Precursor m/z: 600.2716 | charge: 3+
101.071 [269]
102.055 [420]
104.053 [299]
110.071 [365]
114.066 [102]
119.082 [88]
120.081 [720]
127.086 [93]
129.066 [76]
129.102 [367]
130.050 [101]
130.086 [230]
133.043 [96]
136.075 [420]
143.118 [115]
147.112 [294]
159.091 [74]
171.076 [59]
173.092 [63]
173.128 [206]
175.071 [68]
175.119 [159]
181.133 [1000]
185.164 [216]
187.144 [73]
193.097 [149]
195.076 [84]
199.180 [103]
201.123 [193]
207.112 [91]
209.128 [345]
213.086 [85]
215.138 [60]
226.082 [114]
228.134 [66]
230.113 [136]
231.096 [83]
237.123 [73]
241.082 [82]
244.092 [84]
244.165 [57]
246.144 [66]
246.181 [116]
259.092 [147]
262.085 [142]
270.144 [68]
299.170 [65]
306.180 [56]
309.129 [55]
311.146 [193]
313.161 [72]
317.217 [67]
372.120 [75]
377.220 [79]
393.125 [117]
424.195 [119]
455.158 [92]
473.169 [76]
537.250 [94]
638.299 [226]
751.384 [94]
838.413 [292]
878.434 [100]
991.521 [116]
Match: EEMTQNEVSITC[Carbamidomethyl]MVK, 99%
Formula: C72H123N19O28S3
Calculated mass: 1797.7947 Da
Intensity explained: 34%
Backbone bonds with an ion: 8 of 14
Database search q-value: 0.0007
Measured neutral mass: 1797.793 Da
Order not fixed by the main ion series: M3-V8
Explained peaks:
101.07	imm(Q)
102.06	a1
104.05	imm(M)
129.10	y1-H2O
130.09	y1-NH3
133.04	imm(C(cam))
147.11	y1
231.10	a2
241.08	b2-H2O
246.18	y2
259.09	b2
372.12	b3-H2O
377.22	y3
393.13	TC[Carbamidomethyl]M internal
473.17	b4-H2O
537.25	y4
638.30	y5
751.38	y6
838.41	y7

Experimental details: Species of origin: Rattus norvegicus. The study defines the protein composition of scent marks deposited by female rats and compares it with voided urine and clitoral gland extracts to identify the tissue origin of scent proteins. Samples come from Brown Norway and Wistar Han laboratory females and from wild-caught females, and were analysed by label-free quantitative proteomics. Recorded for this sample: method: nanoLC-MS/MS, data-dependent acquisition, label-free. Proteins were cut into peptides with trypsin.